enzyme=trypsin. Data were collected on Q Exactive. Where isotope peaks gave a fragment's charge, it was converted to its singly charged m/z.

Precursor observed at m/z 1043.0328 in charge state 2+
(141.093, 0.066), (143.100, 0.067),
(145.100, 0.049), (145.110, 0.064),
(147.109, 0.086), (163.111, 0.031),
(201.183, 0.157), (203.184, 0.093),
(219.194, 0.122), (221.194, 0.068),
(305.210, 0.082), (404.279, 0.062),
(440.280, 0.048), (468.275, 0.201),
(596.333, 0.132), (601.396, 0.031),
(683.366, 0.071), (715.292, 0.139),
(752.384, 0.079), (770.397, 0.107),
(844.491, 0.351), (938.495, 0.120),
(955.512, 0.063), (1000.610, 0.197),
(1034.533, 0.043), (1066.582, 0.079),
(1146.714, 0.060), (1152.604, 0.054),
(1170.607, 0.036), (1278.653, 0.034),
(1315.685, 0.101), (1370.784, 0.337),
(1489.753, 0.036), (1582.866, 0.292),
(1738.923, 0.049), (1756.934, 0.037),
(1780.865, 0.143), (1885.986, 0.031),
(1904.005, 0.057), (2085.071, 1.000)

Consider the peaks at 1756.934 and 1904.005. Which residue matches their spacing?
Difference 147.071, in line with phenylalanine (F) (residue mass 147.068).

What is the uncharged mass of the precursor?
2084.051 Da, where the mass equals 2 times (m/z − 1.00728).

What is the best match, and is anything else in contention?
[+304.2054]-YQSSPAK[+304.2054]PDSSFY
Confidence in the match: confident

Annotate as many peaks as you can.
* 2085.07 = p
* 1370.78 = b7
* 1582.87 = b9
* 468.28 = b1
* 715.29 = y6
* 596.33 = b2
* 938.50 = b6
* 770.40 = b4
* 1315.69 = y9
* 305.21 = tag ion
* 752.38 = b4-H2O
* 683.37 = b3
* 1904.01 = b12
* 1738.92 = b11-H2O
* 440.28 = a1
* 1034.53 = p-NH3²⁺
* 1756.93 = b11
* 1489.75 = y11
* 1885.99 = b12-H2O
* 601.40 = internal PAK[+304.2054]